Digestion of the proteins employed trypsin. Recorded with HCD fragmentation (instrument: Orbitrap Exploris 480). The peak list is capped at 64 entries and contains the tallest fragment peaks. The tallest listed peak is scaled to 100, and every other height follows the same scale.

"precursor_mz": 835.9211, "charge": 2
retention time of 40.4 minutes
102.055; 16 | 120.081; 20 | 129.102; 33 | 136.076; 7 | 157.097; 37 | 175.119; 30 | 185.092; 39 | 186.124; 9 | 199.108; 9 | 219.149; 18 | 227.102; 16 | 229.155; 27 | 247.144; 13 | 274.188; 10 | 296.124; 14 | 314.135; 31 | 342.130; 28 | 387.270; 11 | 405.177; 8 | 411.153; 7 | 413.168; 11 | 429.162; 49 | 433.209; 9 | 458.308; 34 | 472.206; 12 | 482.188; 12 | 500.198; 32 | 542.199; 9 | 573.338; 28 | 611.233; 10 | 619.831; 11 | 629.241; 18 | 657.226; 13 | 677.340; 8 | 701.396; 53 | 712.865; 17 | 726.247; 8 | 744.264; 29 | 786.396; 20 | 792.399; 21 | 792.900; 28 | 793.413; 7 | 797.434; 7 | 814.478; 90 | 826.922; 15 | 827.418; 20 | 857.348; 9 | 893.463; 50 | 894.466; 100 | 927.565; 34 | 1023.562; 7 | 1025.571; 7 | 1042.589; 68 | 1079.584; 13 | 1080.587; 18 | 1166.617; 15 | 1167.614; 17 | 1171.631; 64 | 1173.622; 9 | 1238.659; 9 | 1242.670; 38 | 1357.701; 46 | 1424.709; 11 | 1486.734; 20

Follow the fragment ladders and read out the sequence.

Precursor: m/z 835.9211; charge: 2+; neutral mass: 1669.828 Da.

For the y series, read from the C-terminus and start from water plus a proton (19.018):
y1 175.119: +156.101 = R
y2 274.188: +99.069 = V
y3 387.270: +113.082 = L/I
y4 458.308: +71.038 = A
y5 573.338: +115.030 = D
y6 701.396: +128.058 = Q
y7 814.478: +113.082 = L/I
y8 927.565: +113.087 = L/I
y9 1042.589: +115.024 = D
y10 1171.631: +129.042 = E
y11 1242.670: +71.039 = A
y12 1357.701: +115.031 = D
y13 1486.734: +129.033 = E
Subtract the last y ion from the whole peptide (MH+): 184.10 = a gap that could be P + S

b ladder from the N-terminus, baseline proton = 1.007:
b2 185.092: +184.085 = a gap that could be P + S
b3 314.135: +129.043 = E
b4 429.162: +115.027 = D
b5 500.198: +71.036 = A
b6 629.241: +129.043 = E
b7 744.264: +115.023 = D
b8 857.348: +113.084 = L/I

Reading, N- to C-terminus: [184.085]EDAEDLLQDALVR (unresolved stretches are given as masses). Leu and Ile weigh the same, so both are written L.

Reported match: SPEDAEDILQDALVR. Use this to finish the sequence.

184.085 = SP (calculated 184.085)
The peptide's calculated mass is 1669.816 Da.

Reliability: secure
Fragment annotation: 175.119 y1, 274.188 y2, 387.270 y3, 458.308 y4, 573.338 y5, 701.396 y6, 814.478 y7, 927.565 y8, 1042.589 y9, 1171.631 y10, 1242.670 y11, 1357.701 y12, 1486.734 y13, 792.399 y14²⁺, 185.092 b2, 314.135 b3, 429.162 b4, 500.198 b5, 629.241 b6, 744.264 b7, 857.348 b8, 1025.571 y9-NH3, 296.124 b3-H2O, 411.153 b4-H2O, 482.188 b5-H2O, 611.233 b6-H2O, 157.097 a2, 472.206 a5, 199.108 internal-PE-CO, 227.102 internal-PE, 342.130 internal-PED, 413.168 internal-PEDA, 102.055 imm(E), 792.900 y14²⁺+i